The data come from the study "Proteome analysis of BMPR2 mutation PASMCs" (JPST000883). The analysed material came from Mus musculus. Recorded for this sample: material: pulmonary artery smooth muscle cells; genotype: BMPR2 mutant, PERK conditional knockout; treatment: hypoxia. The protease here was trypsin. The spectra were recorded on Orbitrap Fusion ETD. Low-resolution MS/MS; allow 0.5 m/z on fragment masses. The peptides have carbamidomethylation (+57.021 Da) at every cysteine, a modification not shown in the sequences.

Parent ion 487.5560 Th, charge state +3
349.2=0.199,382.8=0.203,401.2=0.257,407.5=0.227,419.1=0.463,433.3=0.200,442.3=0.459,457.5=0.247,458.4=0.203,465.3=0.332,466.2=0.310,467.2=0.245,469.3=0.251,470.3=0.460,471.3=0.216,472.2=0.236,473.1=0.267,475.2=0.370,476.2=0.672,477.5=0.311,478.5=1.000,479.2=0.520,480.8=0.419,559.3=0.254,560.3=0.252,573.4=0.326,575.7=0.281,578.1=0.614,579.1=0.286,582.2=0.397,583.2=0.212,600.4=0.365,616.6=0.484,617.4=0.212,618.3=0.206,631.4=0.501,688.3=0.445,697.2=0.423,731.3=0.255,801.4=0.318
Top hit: IYTSIGEDYDER
How sure: probable
Runners-up: none close
Modifications: none
Elemental formula: C63H93N15O25
Calculated monoisotopic mass: 1459.6467 Da
Mass error: -0.4 ppm
Matched intensity: 19%
Bond coverage: 5 of 11
From protein: Prohibitin 1 (Phb1, P67778)
Organism: Mus musculus
Order not fixed by the main ion series: I1-S4, G6-E7, D10-R12
Interpreted peaks:
349.2=0.199 (y(5)²⁺),382.8=0.203 (b(7)²⁺),401.2=0.257 (?),407.5=0.227 (?),419.1=0.463 (y(3)),433.3=0.200 (y(7)-H2O²⁺),442.3=0.459 (y(7)²⁺),457.5=0.247 (?),458.4=0.203 (?),465.3=0.332 (b(4)),466.2=0.310 (?),467.2=0.245 (?),469.3=0.251 (?),470.3=0.460 (?),471.3=0.216 (?),472.2=0.236 (?),473.1=0.267 (?),475.2=0.370 (?),476.2=0.672 (?),477.5=0.311 (?),478.5=1.000 (?),479.2=0.520 (?),480.8=0.419 (?),559.3=0.254 (?),560.3=0.252 (?),573.4=0.326 (?),575.7=0.281 (?),578.1=0.614 (?),579.1=0.286 (?),582.2=0.397 (y(4)),583.2=0.212 (?),600.4=0.365 (?),616.6=0.484 (?),617.4=0.212 (?),618.3=0.206 (?),631.4=0.501 (?),688.3=0.445 (?),697.2=0.423 (y(5)),731.3=0.255 (?),801.4=0.318 (?)